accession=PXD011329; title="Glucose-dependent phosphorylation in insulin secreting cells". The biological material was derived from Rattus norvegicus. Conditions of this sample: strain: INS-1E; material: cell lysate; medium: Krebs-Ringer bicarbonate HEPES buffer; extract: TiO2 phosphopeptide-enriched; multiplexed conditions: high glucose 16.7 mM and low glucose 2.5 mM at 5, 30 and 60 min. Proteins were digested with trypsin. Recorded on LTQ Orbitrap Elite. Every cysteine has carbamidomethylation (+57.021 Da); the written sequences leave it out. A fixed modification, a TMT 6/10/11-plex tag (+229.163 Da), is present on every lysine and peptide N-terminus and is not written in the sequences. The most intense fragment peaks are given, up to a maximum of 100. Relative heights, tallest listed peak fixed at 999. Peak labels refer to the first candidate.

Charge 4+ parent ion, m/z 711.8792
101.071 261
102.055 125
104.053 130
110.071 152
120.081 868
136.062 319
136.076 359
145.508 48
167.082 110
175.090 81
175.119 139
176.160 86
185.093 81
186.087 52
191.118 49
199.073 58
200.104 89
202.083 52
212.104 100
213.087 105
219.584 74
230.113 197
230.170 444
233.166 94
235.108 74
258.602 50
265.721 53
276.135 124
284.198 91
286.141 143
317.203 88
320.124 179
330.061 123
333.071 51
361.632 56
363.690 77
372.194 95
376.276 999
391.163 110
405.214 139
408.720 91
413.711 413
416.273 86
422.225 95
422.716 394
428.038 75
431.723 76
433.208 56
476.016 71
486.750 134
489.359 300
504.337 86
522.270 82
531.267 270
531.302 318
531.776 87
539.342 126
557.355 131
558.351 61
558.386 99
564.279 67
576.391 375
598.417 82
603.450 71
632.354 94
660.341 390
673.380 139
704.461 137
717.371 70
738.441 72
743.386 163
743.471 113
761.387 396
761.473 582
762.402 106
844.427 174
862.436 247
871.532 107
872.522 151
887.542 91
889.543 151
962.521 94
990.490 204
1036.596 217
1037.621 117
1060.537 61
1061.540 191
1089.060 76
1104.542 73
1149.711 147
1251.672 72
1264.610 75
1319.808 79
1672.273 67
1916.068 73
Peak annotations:
* 101.071 = Imm-Q
* 102.055 = Imm-E
* 104.053 = Imm-M
* 120.081 = Imm-F
* 186.087 = QG internal
* 200.104 = QA internal
* 212.104 = TQ-H2O internal
* 230.113 = TQ internal
* 230.170 = whole tag
* 276.135 = FQ internal
* 284.198 = GII internal
* 286.141 = DGI internal
* 317.203 = b1
* 320.124 = FDG internal
* 376.276 = y1
* 391.163 = AFDG internal
* 416.273 = b2
* 433.208 = FDGI internal
* 489.359 = y2
* 531.302 = b3
* 558.386 = y3-H2O
* 576.391 = y3
* 660.341 = b4
* 704.461 = y4
* 743.386 = b5-H2O
* 743.471 = y5-H2O
* 761.387 = b5
* 761.473 = y5
* 844.427 = b6-H2O
* 862.436 = b6
* 871.532 = y6-H2O
* 889.543 = y6
* 990.490 = b7
* 1036.596 = y7
* 1061.540 = b8
* 1319.808 = y10
Putative IDs:
1) SVDETTQAMAFDGIIFQGQSLK (confidence 99%)
Theoretical neutral mass: 2843.4781 Da; Mass error: +3.4 ppm; Intensity explained: 56%; Cleavages seen: 16 of 21; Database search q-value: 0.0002; Residues the ladder does not order: M9-D12, G13-I15